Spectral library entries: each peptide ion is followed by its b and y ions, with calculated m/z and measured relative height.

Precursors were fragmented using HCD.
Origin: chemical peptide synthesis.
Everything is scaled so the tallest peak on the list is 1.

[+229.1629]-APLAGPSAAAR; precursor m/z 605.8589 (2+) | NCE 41
(175.119 0.540) "y1"
(246.156 0.040) "y2"
(301.207 0.750) "b1"
(317.193 0.030) "y3"
(388.230 0.060) "y4"
(398.260 0.110) "b2"
(475.262 0.030) "y5"
(511.344 0.190) "b3"
(572.315 0.120) "y6"
(582.381 0.310) "b4"
(629.337 0.230) "y7"
(639.403 0.400) "b5"
(700.374 0.290) "y8"
(813.458 0.150) "y9"
(823.488 0.060) "b7"
(894.525 0.100) "b8"
(910.510 1.000) "y10"
(965.562 0.050) "b9"

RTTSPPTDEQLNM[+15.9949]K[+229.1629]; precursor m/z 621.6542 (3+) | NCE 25
(258.156 0.050) "b2"
(262.159 0.070) "y2 2+"
(319.181 0.350) "y3 2+"
(320.674 0.040) "b6 2+"
(359.204 0.050) "b3"
(375.723 0.290) "y4 2+"
(376.276 0.420) "y1"
(428.712 0.050) "b8 2+"
(439.752 0.090) "y5 2+"
(446.236 0.540) "b4"
(493.233 0.370) "b9 2+"
(523.311 0.390) "y2"
(557.262 0.410) "b10 2+"
(613.804 0.320) "b11 2+"
(637.354 1.000) "y3"
(670.826 0.080) "b12 2+"
(709.363 0.200) "y10 2+"
(741.389 0.280) "b7"
(744.343 0.160) "b13 2+"
(750.438 0.300) "y4"
(856.416 0.260) "b8"
(878.497 0.050) "y5"
(985.458 0.300) "b9"
(1113.517 0.510) "b10"
(1226.601 0.170) "b11"

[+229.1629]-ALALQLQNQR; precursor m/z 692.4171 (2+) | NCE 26
(175.119 0.450) "y1"
(301.207 1.000) "b1"
(303.178 0.140) "y2"
(414.291 0.860) "b2"
(417.220 0.160) "y3"
(485.328 0.790) "b3"
(545.279 0.210) "y4"
(598.413 0.670) "b4"
(658.363 0.340) "y5"
(726.471 0.900) "b5"
(786.422 0.500) "y6"
(839.555 0.520) "b6"
(899.506 0.620) "y7"
(967.614 0.480) "b7"
(970.543 0.850) "y8"
(1081.657 0.210) "b8"
(1083.627 0.830) "y9"
(1209.715 0.250) "b9"

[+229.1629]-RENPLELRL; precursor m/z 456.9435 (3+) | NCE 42
(132.102 0.053) "y1"
(193.639 0.276) "b1 2+"
(258.161 0.197) "b2 2+"
(288.203 0.934) "y2"
(315.182 0.526) "b3 2+"
(363.708 0.526) "b4 2+"
(370.737 0.026) "y6 2+"
(386.271 0.053) "b1"
(401.287 0.553) "y3"
(420.250 0.500) "b5 2+"
(484.772 1.000) "b6 2+"
(515.314 0.158) "b2"
(530.330 0.816) "y4"
(541.314 0.145) "b7 2+"
(629.357 0.105) "b3"
(643.414 0.290) "y5"
(726.410 0.026) "b4"
(740.466 0.197) "y6"
(839.494 0.039) "b5"
(854.509 0.053) "y7"
(968.536 0.079) "b6"
(983.552 0.026) "y8"

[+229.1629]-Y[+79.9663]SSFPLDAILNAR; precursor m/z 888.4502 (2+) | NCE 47
(175.119 1.000) "y1"
(246.156 0.320) "y2"
(360.199 0.210) "y3"
(473.200 0.590) "b1"
(473.283 0.160) "y4"
(560.232 0.340) "b2"
(586.367 0.090) "y5"
(647.264 0.460) "b3"
(657.404 1.000) "y6"
(772.431 0.050) "y7"
(794.332 0.750) "b4"
(885.515 0.030) "y8"
(982.568 0.120) "y9"
(1004.469 0.050) "b6"
(1119.496 0.230) "b7"
(1129.636 0.030) "y10"
(1190.533 0.050) "b8"

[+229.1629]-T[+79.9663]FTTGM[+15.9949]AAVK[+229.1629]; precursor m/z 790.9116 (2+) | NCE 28
(376.276 1.000) "y1"
(411.184 0.850) "b1"
(475.344 0.270) "y2"
(546.381 0.290) "y3"
(558.253 0.110) "b2"
(617.418 0.270) "y4"
(659.300 0.080) "b3"
(764.454 0.080) "y5"
(817.369 0.050) "b5"
(821.475 0.210) "y6"
(922.523 0.220) "y7"
(964.405 0.050) "b6"
(1023.571 0.200) "y8"
(1035.442 0.070) "b7"
(1170.639 0.360) "y9"
(1205.547 0.120) "b9"

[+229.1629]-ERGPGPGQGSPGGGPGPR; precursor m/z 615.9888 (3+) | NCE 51
(175.119 0.391) "y1"
(258.161 0.375) "b2 2+"
(272.172 0.266) "y2"
(286.671 0.125) "b3 2+"
(329.193 0.062) "y3"
(335.198 0.047) "b4 2+"
(347.685 0.094) "y8 2+"
(359.213 0.453) "b1"
(363.708 0.172) "b5 2+"
(412.235 0.094) "b6 2+"
(426.246 0.391) "y4"
(440.746 0.234) "b7 2+"
(483.267 0.203) "y5"
(504.775 0.312) "b8 2+"
(515.314 0.219) "b2"
(533.286 0.312) "b9 2+"
(540.289 0.281) "y6"
(572.335 0.047) "b3"
(576.802 0.453) "b10 2+"
(597.310 0.984) "y7"
(653.839 0.141) "b12 2+"
(669.388 0.062) "b4"
(682.349 0.188) "b13 2+"
(694.363 1.000) "y8"
(710.860 0.094) "b14 2+"
(726.410 0.109) "b5"
(744.377 0.047) "y17 2+"
(781.395 0.172) "y9"
(838.417 0.375) "y10"
(880.484 0.141) "b7"
(966.475 0.078) "y11"
(1008.542 0.047) "b8"
(1023.497 0.156) "y12"
(1120.549 0.062) "y13"
(1152.596 0.047) "b10"
(1177.571 0.062) "y14"

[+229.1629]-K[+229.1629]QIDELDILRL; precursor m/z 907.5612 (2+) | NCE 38
(288.203 0.090) "y2"
(401.287 0.280) "y3"
(514.371 0.870) "y4"
(536.824 0.100) "b5 2+"
(587.428 0.210) "b1"
(593.366 0.050) "b6 2+"
(629.398 0.080) "y5"
(650.879 1.000) "b7 2+"
(707.421 0.240) "b8 2+"
(715.487 0.100) "b2"
(742.482 0.130) "y6"
(763.963 0.110) "b9 2+"
(842.014 0.120) "b10 2+"
(871.525 0.440) "y7"
(943.598 0.360) "b4"
(986.552 0.060) "y8"
(1072.640 0.090) "b5"
(1099.636 0.040) "y9"
(1185.724 0.030) "b6"
(1227.694 0.070) "y10"
(1300.751 0.310) "b7"
(1413.835 0.030) "b8"
(1526.919 0.030) "b9"

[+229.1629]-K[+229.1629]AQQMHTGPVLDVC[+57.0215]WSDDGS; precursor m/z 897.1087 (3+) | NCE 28
(278.098 0.050) "y3"
(393.125 0.090) "y4"
(480.157 0.150) "y5"
(523.315 0.070) "b5 2+"
(591.845 0.220) "b6 2+"
(642.368 0.140) "b7 2+"
(666.237 0.130) "y6"
(670.879 0.200) "b8 2+"
(768.940 0.400) "b10 2+"
(825.482 0.330) "b11 2+"
(826.267 0.120) "y7"
(882.995 1.000) "b12 2+"
(932.529 0.660) "b13 2+"
(1012.545 0.420) "b14 2+"
(1105.584 0.140) "b15 2+"
(1149.100 0.040) "b16 2+"
(1206.614 0.080) "b17 2+"

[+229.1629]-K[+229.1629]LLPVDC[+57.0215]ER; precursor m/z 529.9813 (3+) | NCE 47
(175.119 1.000) "y1"
(294.218 0.970) "b1 2+"
(304.162 0.080) "y2"
(350.760 0.610) "b2 2+"
(407.302 0.620) "b3 2+"
(455.828 0.040) "b4 2+"
(464.192 0.760) "y3"
(505.362 0.040) "b5 2+"
(562.876 0.110) "b6 2+"
(579.219 0.100) "y4"
(587.428 0.190) "b1"
(678.288 0.090) "y5"
(700.512 0.050) "b2"
(775.340 0.260) "y6"
(813.596 0.020) "b3"
(888.424 0.030) "y7"
(1001.508 0.040) "y8"